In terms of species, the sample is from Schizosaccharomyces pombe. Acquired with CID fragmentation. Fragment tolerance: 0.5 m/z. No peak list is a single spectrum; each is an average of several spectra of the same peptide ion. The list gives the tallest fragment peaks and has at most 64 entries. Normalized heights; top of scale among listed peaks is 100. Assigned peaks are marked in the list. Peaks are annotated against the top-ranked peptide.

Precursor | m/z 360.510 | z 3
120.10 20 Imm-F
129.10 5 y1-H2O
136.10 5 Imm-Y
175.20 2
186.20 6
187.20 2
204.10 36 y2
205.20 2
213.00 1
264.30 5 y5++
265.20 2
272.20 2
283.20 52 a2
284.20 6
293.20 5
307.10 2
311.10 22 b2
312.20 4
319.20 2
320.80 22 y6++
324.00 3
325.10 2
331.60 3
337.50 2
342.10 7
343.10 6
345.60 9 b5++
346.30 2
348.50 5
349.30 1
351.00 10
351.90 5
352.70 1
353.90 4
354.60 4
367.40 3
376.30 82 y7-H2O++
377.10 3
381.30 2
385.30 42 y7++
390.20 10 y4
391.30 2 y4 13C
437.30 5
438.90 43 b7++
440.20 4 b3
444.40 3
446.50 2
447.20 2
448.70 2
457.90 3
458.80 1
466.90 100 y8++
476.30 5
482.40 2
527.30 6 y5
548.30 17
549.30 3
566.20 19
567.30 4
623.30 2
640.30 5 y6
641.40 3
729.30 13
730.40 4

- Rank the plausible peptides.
  #1 FYEIHADGK | 99%

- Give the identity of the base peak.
  The peak at m/z 466.90 belongs to y8++, i.e. the last 8 residues (YEIHADGK), charge 2+.

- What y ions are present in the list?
  y2, y4, y5, y6, y7 and y8.